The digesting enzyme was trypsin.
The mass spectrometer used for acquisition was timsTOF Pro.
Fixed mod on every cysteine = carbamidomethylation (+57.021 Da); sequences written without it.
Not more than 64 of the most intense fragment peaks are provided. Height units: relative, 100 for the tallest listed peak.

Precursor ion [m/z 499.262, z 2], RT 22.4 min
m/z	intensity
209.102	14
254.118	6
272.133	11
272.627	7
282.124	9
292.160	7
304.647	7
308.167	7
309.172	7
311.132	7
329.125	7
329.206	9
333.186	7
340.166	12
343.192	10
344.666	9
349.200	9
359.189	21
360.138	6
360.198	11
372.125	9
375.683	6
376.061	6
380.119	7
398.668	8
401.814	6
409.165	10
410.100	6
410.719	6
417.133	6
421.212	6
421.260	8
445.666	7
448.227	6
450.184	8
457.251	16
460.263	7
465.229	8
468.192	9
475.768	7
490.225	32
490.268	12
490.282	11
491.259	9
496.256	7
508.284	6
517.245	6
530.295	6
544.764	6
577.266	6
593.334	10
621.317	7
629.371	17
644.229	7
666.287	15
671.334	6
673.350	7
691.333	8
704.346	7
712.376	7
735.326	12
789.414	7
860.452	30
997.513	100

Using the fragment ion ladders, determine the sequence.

Precursor m/z = 499.262, charge = 2+, neutral mass = 996.509 Da.

y ions, from the C-terminus, starting at water plus a proton (19.018):
y? 359.189: +340.171 = an unread stretch
y? 490.225: +131.036 = M
y? 577.266: +87.041 = S
y? 789.414: +212.148 = maybe L/I + V; order not shown
y? 860.452: +71.038 = A
MH+ - last y ion: 137.06 = H

b series (read from the N-terminus; start 1.007, a proton):
b2 209.102: +208.095 = maybe A + H; order not shown
b3 308.167: +99.065 = V
b4 421.260: +113.093 = L/I
b5 508.284: +87.024 = S

The steps fix HAVLSM[340.171 Da], where a mass stands for residues that they leave open. L stands for leucine or isoleucine, which have the same mass.

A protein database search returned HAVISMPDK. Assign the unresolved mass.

340.171 = PDK (calculated 340.175)
Whole peptide: calculated 996.506 Da, measured 996.509.

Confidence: very high, 99%
Annotation:
209.102: b_2
308.167: b_3
359.189: y_3
421.260: b_4
490.225: y_4
490.282: b_5-H2O
508.284: b_5
577.266: y_5
621.317: b_6-H2O
789.414: y_7
860.452: y_8
997.513: p